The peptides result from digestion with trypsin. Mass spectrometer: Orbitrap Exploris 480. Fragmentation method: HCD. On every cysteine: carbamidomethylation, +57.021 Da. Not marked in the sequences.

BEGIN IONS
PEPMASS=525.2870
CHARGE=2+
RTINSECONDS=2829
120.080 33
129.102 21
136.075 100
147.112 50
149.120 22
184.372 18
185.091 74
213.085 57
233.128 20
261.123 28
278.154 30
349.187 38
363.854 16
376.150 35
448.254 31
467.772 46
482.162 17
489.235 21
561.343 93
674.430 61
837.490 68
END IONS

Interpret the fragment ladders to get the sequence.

Precursor: m/z 525.2870; charge: 2+; neutral mass: 1048.559 Da.

We read the y series from the C-terminus, starting from water plus a proton (19.018):
y1 147.112: +128.094 = K
y2 278.154: +131.042 = M
y3 349.187: +71.033 = A
y4 448.254: +99.067 = V
y5 561.343: +113.089 = L/I
y6 674.430: +113.087 = L/I
y7 837.490: +163.060 = Y
Between the last y ion and the whole peptide (MH+): 212.08 = possibly D + P

For the b series, read from the N-terminus and start from a proton (1.007):
b2 213.085: +212.078 = possibly D + P
b3 376.150: +163.065 = Y
b4 489.235: +113.085 = L/I

Together the steps give [212.078]YLLVAMK, with each open stretch written as its mass. L is written for L/I.

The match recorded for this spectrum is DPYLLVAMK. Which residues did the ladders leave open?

- DP: calculated 212.080, observed 212.078
The whole peptide comes to 1048.563 Da, against 1048.559 measured.

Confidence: 0.99
Assigned peaks: y(1) 147.112, y(2) 278.154, y(3) 349.187, y(4) 448.254, y(5) 561.343, y(6) 674.430, y(7) 837.490, y(8)++ 467.772, b(2) 213.085, b(3) 376.150, b(4) 489.235, y(1)-H2O 129.102, y(2)-NH3 261.123, a(2) 185.091, imm(Y) 136.075